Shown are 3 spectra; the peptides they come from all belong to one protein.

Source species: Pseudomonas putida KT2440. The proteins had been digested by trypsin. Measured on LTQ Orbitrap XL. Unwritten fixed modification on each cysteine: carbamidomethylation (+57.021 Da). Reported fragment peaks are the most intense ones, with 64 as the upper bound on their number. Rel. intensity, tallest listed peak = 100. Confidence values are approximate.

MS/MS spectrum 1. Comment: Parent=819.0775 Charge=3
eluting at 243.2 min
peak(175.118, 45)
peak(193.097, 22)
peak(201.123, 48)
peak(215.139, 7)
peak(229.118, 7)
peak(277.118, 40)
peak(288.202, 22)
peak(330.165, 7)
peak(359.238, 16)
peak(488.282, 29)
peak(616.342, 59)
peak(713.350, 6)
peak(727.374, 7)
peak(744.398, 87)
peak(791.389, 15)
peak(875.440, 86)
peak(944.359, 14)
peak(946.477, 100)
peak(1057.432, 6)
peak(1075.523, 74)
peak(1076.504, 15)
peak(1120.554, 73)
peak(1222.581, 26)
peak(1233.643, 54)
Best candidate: DLTIAKYDAELFEAMQQEALR
Confidence: 99%
Lower-ranked matches: none
Labelled peaks: 946.477 [y8] | 744.398 [y6] | 875.440 [y7] | 1075.523 [y9] | 1120.554 [b10] | 616.342 [y5] | 1233.643 [b11] | 201.123 [a2] | 175.118 [y1] | 277.118 [internal FE] | 488.282 [y4] | 1222.581 [y10] | 288.202 [y2] | 359.238 [y3] | 727.374 [y6-NH3] | 215.139 [internal LT] | 229.118 [b2] | 330.165 [b3]

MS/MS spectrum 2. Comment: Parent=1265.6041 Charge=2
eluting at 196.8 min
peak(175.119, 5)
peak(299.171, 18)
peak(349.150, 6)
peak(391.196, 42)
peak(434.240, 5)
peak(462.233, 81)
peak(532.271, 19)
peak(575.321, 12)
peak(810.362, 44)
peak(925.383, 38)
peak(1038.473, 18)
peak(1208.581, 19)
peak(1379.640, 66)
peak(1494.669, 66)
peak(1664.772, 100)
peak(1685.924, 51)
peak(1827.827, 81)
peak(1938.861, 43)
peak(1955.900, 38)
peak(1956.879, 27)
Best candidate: LYNAIQYGIDGNGLIDYDEVER
Confidence: 99%
Lower-ranked matches: none
Labelled peaks: 1664.772 [y15] | 462.233 [b4] | 1827.827 [y16] | 1494.669 [y13] | 1379.640 [b13] | 810.362 [y6] | 1938.861 [y17-NH3] | 391.196 [b3] | 1955.900 [y17] | 925.383 [y7] | 532.271 [y4] | 1208.581 [b11] | 299.171 [internal NAI] | 1038.473 [y8] | 575.321 [b5] | 349.150 [internal YNA] | 175.119 [y1] | 434.240 [a4]

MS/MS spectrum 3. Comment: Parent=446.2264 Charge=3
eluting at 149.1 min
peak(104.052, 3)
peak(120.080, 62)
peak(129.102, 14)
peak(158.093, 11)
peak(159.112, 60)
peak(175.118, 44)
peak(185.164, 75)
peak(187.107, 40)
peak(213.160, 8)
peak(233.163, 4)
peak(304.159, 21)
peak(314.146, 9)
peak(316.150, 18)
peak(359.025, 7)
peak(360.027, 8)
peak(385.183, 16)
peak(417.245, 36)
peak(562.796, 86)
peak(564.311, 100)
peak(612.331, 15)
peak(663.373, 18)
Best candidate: NAQAMASVFIER
Confidence: 99%
Lower-ranked matches: none
Labelled peaks: 564.311 [y4] | 120.080 [imm F] | 159.112 [internal SV-CO] | 175.118 [y1] | 187.107 [internal SV] | 417.245 [y3] | 304.159 [y2] | 663.373 [y5] | 385.183 [b4] | 158.093 [a2] | 314.146 [b3] | 104.052 [imm M]

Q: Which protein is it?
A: Serine hydroxymethyltransferase 2 (glyA2, Q88Q27).

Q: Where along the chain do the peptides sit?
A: DLTIAKYDAELFEAMQQEALR (5-25), LYNAIQYGIDGNGLIDYDEVER (139-160), NAQAMASVFIER (293-304).

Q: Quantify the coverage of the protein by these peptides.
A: Covered: 55 of 417 residues = 13%.